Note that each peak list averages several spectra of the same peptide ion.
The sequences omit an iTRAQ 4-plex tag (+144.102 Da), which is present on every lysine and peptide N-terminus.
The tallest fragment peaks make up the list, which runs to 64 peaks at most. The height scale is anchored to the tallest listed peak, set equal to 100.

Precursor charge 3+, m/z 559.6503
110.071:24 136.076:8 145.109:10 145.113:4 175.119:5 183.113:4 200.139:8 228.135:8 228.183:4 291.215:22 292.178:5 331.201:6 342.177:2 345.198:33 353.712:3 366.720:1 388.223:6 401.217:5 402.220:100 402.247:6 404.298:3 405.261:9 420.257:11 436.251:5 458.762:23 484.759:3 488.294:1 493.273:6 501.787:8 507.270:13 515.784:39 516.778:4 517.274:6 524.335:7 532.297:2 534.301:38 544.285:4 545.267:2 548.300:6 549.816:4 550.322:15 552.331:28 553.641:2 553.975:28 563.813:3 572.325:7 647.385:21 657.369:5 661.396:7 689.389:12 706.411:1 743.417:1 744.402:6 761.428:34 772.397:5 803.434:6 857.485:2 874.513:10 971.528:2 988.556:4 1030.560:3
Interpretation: FLFHNLNINEK
Chance of being right: 99%
PTMs: only the fixed ones | Chemical formula: C73[13C]6H121N19[15N]2O19 | Share of listed intensity explained: 81% | Cleavages seen: 10 of 10 | Protein: Bifunctional glucose-6-phosphate 1-dehydrogenase/6-phosphogluconolactonase (GluPho, Q8IKU0) | Location: 108-118 | Order not shown by the fragments: none
Assigned peaks:
- 291.215: y1
- 420.257: y2
- 534.301: y3
- 647.385: y4
- 761.428: y5
- 874.513: y6
- 988.556: y7
- 292.178: b1
- 405.261: b2
- 552.331: b3
- 689.389: b4
- 345.198: b4(2+)
- 803.434: b5
- 402.220: b5(2+)
- 458.762: b6(2+)
- 1030.560: b7
- 515.784: b7(2+)
- 572.325: b8(2+)
- 402.247: y2-H2O
- 517.274: y3-NH3
- 743.417: y5-H2O
- 744.402: y5-NH3
- 857.485: y6-NH3
- 971.528: y7-NH3
- 507.270: b7-NH3(2+)
- 563.813: b8-NH3(2+)
- 524.335: a3
- 661.396: a4
- 553.975: parent-NH3(3+)
- 200.139: internal NL-CO
- 228.135: internal NL
- 342.177: internal NLN
- 110.071: imm(H)
- 145.109: cleaved tag

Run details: The sample was obtained from Plasmodium falciparum. The technique used to fragment the peptides was HCD.